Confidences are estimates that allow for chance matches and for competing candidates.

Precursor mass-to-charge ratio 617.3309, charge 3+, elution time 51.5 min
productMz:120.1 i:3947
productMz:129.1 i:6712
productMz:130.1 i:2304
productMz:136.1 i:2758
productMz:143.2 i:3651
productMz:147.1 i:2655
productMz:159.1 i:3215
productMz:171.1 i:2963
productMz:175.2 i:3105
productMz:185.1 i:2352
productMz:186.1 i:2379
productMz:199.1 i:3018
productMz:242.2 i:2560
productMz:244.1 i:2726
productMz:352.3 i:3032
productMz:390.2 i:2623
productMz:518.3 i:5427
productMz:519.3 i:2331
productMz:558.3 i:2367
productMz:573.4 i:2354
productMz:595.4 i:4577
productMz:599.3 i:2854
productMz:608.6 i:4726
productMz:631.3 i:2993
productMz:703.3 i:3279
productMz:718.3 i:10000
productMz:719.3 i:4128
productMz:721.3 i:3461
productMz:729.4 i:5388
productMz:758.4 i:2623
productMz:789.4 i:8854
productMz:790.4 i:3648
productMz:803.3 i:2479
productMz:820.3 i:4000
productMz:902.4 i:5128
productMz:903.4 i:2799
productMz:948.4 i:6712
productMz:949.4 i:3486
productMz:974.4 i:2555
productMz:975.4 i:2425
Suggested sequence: KYENVSVQLASLQSQR (confidence 0.99)
Chemical formula: C79H132N24O27 | Mass error: +0.8 ppm | Intensity explained: 55% | Protein: Uncharacterized protein (A0A913XQA7) | Taxon: Exaiptasia diaphana | Measured neutral mass: 1848.971 Da | Order taken from the database: K1-V5, S14-Q15
Peaks accounted for:
productMz:120.1 i:3947 annotation:?
productMz:129.1 i:6712 annotation:?
productMz:130.1 i:2304 annotation:?
productMz:136.1 i:2758 annotation:imm. Y
productMz:143.2 i:3651 annotation:?
productMz:147.1 i:2655 annotation:?
productMz:159.1 i:3215 annotation:?
productMz:171.1 i:2963 annotation:?
productMz:175.2 i:3105 annotation:y1
productMz:185.1 i:2352 annotation:?
productMz:186.1 i:2379 annotation:?
productMz:199.1 i:3018 annotation:?
productMz:242.2 i:2560 annotation:?
productMz:244.1 i:2726 annotation:?
productMz:352.3 i:3032 annotation:?
productMz:390.2 i:2623 annotation:y3
productMz:518.3 i:5427 annotation:y4
productMz:519.3 i:2331 annotation:y4 13C
productMz:558.3 i:2367 annotation:?
productMz:573.4 i:2354 annotation:?
productMz:595.4 i:4577 annotation:?
productMz:599.3 i:2854 annotation:?
productMz:608.6 i:4726 annotation:y11++
productMz:631.3 i:2993 annotation:y5
productMz:703.3 i:3279 annotation:b6-H2O
productMz:718.3 i:10000 annotation:y6
productMz:719.3 i:4128 annotation:y6 13C
productMz:721.3 i:3461 annotation:b6
productMz:729.4 i:5388 annotation:?
productMz:758.4 i:2623 annotation:?
productMz:789.4 i:8854 annotation:y7
productMz:790.4 i:3648 annotation:y7 13C
productMz:803.3 i:2479 annotation:b7-NH3
productMz:820.3 i:4000 annotation:b7
productMz:902.4 i:5128 annotation:y8
productMz:903.4 i:2799 annotation:y8 13C
productMz:948.4 i:6712 annotation:b8
productMz:949.4 i:3486 annotation:b8 13C
productMz:974.4 i:2555 annotation:?
productMz:975.4 i:2425 annotation:?

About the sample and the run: Derived from Exaiptasia diaphana. The sample: material: host tissue fraction (symbionts removed). Digestion was done with trypsin. Measured on Orbitrap Fusion Lumos (HCD). Low-resolution MS/MS; allow 0.5 m/z on fragment masses.